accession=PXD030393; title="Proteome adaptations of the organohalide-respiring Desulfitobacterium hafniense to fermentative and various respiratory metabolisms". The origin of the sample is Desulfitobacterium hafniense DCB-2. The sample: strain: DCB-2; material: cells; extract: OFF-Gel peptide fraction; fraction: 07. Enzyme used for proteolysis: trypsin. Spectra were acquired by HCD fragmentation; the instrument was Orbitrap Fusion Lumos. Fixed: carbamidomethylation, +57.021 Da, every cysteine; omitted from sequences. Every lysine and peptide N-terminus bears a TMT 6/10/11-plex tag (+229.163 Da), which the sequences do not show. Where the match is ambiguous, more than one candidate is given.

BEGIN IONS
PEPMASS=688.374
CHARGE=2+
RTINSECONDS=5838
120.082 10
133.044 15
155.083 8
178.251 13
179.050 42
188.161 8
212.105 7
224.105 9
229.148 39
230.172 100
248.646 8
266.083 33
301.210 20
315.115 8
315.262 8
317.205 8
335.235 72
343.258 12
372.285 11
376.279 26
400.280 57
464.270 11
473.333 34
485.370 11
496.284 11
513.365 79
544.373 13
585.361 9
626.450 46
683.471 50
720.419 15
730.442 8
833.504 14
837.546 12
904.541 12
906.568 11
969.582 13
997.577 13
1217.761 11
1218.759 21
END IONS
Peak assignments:
  230.172 whole tag
  513.365 b3+
  400.280 b2+
  683.471 b5+
  626.450 b4+
  179.050 y1+
  266.083 y2+
  301.210 b1+
  133.044 immonium C(cam)
  969.582 a8+
  997.577 b8+
  837.546 b7+
  372.285 a2+
  485.370 a3+
  315.115 internal PGC
  155.083 internal GP
  212.105 internal GPG
Ranking: {"AVIIGPGCISC": 0.99}
Modified residues: only the fixed ones
Molecular formula: C56[13C]4H103N14[15N]O17S2
Source protein: Electron transfer flavoprotein alpha/beta-subunit (Dhaf_2775, B8FX80)
Position in protein: 2-12
Organism: Desulfitobacterium hafniense
Termini: one end was not made by the enzyme
Order taken from the database: P6-G7